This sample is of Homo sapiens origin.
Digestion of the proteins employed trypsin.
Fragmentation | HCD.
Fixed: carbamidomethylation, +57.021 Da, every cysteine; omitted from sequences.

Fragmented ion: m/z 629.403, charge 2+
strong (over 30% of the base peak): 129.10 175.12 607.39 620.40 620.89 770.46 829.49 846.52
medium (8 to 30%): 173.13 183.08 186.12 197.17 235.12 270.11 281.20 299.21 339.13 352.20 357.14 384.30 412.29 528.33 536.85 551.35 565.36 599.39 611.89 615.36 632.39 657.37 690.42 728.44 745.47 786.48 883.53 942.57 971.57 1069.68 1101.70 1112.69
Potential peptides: {"KGLLTLTVRTR": "99%"}
Mods: none
Molecular formula: C55H104N18O15
Explained intensity: 56%
Cleavages seen: 7 of 10
Protein match: Pro-interleukin-16 (IL16, Q14005)
Position in protein: 292-302
Protein's organism: Homo sapiens
Measured neutral mass: 1256.791 Da
Order taken from the database: T7-T10
Fragment ions:
p-NH3++: 620.89
p-H2O++: 620.40
y_1+: 175.12
y_7+: 846.52
y_7-NH3+: 829.49
b_4+: 412.29
a_4+: 384.30
y_9-NH3++: 528.33
y_8-NH3+: 942.57
y_10-NH3+: 1112.69
b_3+: 299.21
y_6+: 745.47
y_5-NH3+: 615.36
y_5+: 632.39
b_3-H2O+: 281.20
y_6-NH3+: 728.44
y_10++: 565.36
y_9++: 536.85
b_2+: 186.12